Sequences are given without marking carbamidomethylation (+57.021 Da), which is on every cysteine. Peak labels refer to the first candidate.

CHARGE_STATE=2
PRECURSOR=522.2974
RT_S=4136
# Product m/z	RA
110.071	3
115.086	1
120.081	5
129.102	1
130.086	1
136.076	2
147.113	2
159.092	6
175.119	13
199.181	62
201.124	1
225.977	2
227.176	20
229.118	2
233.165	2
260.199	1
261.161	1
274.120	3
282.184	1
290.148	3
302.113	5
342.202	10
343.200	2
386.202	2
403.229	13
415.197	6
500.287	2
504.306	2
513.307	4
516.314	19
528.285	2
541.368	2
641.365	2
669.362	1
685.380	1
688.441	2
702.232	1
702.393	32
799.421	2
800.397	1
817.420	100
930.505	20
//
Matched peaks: y1 +R (175.119) | y2 +D (290.148) | y3 +L (403.229) | y4 +L (516.314) | y5 +W (702.393) | y6 +D (817.420) | y7 +L (930.505) | b2 +LL (227.176) | b3 +D (342.202) | b4 +W (528.285) | b5 +L (641.365) | y3-NH3 (386.202) | y6-NH3 (800.397) | a2 (199.181) | a4 (500.287) | int LD-CO (201.124) | int LD (229.118) | int DW-CO (274.120) | int DW (302.113) | int LDW (415.197) | imm(W) (159.092)
Call: LLDWLLDR 0.99
Theoretical neutral mass: 1042.5811 Da
Precursor mass error: -0.8 ppm
Backbone bonds with an ion: 7 of 7
Observed mass: 1042.580 Da

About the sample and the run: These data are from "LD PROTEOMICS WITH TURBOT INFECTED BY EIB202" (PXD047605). The sample analysed here came from Scophthalmus maximus. Recorded for this sample: material: liver lipid droplets; time: 48 hours post-injection; treatment: PBS injection (control). Enzyme: trypsin. MS/MS on Q Exactive HF, fragmentation by HCD.